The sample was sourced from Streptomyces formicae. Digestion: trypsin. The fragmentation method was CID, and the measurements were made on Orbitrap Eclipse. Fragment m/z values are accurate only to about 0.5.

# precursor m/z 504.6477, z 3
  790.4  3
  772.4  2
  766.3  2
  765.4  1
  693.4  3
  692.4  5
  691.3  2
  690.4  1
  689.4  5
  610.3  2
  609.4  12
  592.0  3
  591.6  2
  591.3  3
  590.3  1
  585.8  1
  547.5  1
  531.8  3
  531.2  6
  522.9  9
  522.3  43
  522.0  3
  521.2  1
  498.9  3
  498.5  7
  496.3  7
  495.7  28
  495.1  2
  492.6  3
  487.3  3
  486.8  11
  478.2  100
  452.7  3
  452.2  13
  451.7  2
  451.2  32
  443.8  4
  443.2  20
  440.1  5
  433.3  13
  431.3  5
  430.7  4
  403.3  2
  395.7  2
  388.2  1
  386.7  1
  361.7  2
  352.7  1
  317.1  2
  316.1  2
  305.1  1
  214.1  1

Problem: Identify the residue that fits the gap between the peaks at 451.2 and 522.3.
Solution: Peak-to-peak difference 71.1; matches alanine (A), residue mass 71.0.

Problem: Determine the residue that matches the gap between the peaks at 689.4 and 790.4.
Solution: Spacing 101.0 -> threonine (T), residue mass 101.0.

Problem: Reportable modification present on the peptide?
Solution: Yes, the following: a TMTpro tag on the N-terminus and a TMTpro tag on K9.

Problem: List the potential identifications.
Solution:
- (+304.21)-VEGVTLSAK(+304.21) [99%]

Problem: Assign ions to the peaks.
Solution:
| m/z | ion |
|---|---|
| 361.7 | y4++ |
| 433.3 | y1-H2O |
| 443.2 | b6-H2O++ |
| 451.2 | y1 |
| 486.8 | b7-H2O++ |
| 495.7 | b7++ |
| 522.3 | y2 |
| 591.3 | y3-H2O |
| 609.4 | y3 |
| 610.3 | y3 M+1 |
| 689.4 | b4 |
| 690.4 | b4 M+1 |
| 772.4 | b5-H2O |
| 790.4 | b5 |

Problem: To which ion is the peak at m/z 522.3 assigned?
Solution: The signal at m/z 522.3 is annotated y2: the last 2 residues (AK), charge 1+.